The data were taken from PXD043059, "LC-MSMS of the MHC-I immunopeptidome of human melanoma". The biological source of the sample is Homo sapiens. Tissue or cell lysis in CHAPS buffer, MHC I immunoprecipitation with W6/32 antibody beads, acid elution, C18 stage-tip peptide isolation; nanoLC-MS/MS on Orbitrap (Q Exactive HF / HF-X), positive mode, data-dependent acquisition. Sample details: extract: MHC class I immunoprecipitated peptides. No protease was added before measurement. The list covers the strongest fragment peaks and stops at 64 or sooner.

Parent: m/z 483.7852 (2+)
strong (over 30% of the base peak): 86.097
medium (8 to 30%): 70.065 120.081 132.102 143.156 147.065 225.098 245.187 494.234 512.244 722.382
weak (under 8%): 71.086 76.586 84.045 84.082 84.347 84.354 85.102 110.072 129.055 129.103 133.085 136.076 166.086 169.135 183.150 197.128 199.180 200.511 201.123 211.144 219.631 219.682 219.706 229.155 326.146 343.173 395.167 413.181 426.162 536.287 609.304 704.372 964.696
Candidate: SHTSVPLLL
Posterior probability: 0.99
PTMs: none
Formula: C44H75N11O13
Mass error: +1.3 ppm
Intensity explained: 70%
Backbone bonds with an ion: 7 of 8
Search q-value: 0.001
Observed mass: 965.556 Da
Order taken from the database: S1-H2
Fragment annotation:
132.102,y1
245.187,y2
225.098,b2
326.146,b3
413.181,b4
512.244,b5
609.304,b6
722.382,b7
395.167,b4-H2O
494.234,b5-H2O
704.372,b7-H2O
169.135,VP-CO internal
183.150,PL-CO internal
197.128,VP internal
211.144,PL internal
70.065,immonium P
86.097,immonium L/I
110.072,immonium H